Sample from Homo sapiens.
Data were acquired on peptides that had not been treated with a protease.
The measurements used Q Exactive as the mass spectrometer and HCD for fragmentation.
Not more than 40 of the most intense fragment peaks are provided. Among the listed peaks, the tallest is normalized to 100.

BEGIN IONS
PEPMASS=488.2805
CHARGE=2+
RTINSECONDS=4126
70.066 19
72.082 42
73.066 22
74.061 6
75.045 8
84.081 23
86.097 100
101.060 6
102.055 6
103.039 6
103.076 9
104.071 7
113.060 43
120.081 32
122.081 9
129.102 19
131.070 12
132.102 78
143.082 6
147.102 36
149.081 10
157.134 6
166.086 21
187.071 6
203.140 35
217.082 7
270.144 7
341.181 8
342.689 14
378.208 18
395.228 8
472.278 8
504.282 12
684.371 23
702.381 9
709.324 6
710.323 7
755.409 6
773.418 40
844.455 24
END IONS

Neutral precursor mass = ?
Evaluating 2 × (m/z − 1.00728) gives 974.546 Da.

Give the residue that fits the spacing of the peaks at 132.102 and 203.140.
The spacing of 71.038 matches alanine (A), whose residue mass is 71.037.

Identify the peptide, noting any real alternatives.
KEVFPTAAL
Estimated probability: 0.99

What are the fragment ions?
Imm-P 70.066, Imm-V 72.082, Imm-T 74.061, Imm-K-NH3 84.081, Imm-L/I 86.097, Imm-E 102.055, Imm-F 120.081, y1 132.102, internal-AA 143.082, y2 203.140, internal-PTA 270.144, internal-PTAA 341.181, b6-H2O++ 342.689, b7-H2O++ 378.208, y5 472.278, b4 504.282, b6-H2O 684.371, b6 702.381, b7-H2O 755.409, b7 773.418, b8 844.455

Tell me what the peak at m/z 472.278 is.
The ion at m/z 472.278 is y5, corresponding to the last 5 residues (PTAAL), charge 1+.

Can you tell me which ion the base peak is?
You are looking at Imm-L/I at m/z 86.097, which corresponds to the immonium ion of leucine or isoleucine.